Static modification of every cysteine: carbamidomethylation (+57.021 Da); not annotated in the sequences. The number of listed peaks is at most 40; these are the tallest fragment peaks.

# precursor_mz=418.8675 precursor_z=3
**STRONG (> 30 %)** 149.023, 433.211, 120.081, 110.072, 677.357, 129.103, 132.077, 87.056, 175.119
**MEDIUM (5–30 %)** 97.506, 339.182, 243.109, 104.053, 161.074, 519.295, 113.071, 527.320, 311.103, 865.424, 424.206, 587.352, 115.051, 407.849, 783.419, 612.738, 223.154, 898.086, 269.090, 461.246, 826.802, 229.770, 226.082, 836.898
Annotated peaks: 433.211 -> y(8)++ | 120.081 -> immonium F | 677.357 -> y(6) | 87.056 -> a(1) | 175.119 -> y(1) | 339.182 -> y(6)++ | 243.109 -> b(2) | 104.053 -> immonium M | 519.295 -> y(4) | 865.424 -> y(8) | 424.206 -> y(8)-H2O++ | 226.082 -> b(2)-NH3
Potential peptides:
1) NQFGMGTSKER (prob. 99%)
Modifications: none; Molecular formula: C51H83N17O18S; Calculated mass: 1253.5823 Da; Precursor error: -1.3 ppm; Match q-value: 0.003; Neutral mass: 1253.581 Da; Specificity: one end was not made by the enzyme; Residues whose order the peaks leave open: N1-Q2, G4-M5, G6-T7, S8-E10

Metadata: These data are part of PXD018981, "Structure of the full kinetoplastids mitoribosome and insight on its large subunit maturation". Species listed for the study: Leishmania tarentolae and Trypanosoma cruzi cruzi. Protein cleavage by trypsin. Mass spectrometer used: Q Exactive.